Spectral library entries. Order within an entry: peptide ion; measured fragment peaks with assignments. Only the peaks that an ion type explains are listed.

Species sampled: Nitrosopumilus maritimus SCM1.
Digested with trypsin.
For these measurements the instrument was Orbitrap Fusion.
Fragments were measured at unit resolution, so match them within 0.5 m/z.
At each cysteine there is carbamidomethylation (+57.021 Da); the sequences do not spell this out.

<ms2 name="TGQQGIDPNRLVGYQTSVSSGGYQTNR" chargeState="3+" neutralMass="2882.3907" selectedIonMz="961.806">
<peak_mz>287.14 390.19 415.22 590.83 640.37 700.39 738.43 795.45 882.47 969.50 970.53 1068.55 1069.62 1092.62 1150.08 1155.60 1156.55 1180.61 1206.68 1235.21 1256.65 1257.67 1279.79 1280.75 1336.70 1367.64 1384.70 1499.87</peak_mz>
<intensity>0.12 0.10 0.16 0.20 0.11 0.15 0.12 0.30 0.28 1.00 0.45 0.34 0.19 0.45 0.31 0.38 0.16 0.29 0.15 0.23 0.34 0.22 0.30 0.11 0.10 0.11 0.12 0.10</intensity>
<annotation>"b3" "y3" "b4" "b11^2" "b12^2" "b7" "y6" "y7" "y8" "y9" "y9 M+1" "y10" "y10 M+1" "y20^2" "y21^2" "y11" "y11 M+1" "b11" "y22^2" "y23^2" "y12" "y12 M+1" "b12" "b12 M+1" "b13" "y13-NH3" "y13" "b14"</annotation>
</ms2>
Est. probability: 99%

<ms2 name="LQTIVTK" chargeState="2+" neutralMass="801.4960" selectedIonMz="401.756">
<peak_mz>129.11 147.14 225.20 230.18 242.18 248.18 325.22 329.25 343.23 347.27 442.25 460.37 543.33 561.34 689.46 690.48</peak_mz>
<intensity>0.36 0.40 0.29 0.29 0.39 1.00 0.18 0.08 0.18 0.67 0.07 0.20 0.09 0.92 0.40 0.11</intensity>
<annotation>"y1-H2O" "y1" "b2-NH3" "y2-H2O" "b2" "y2" "b3-H2O" "y3-H2O" "b3" "y3" "y4-H2O" "y4" "y5-H2O" "y5" "y6" "y6 M+1"</annotation>
</ms2>
Est. probability: 99%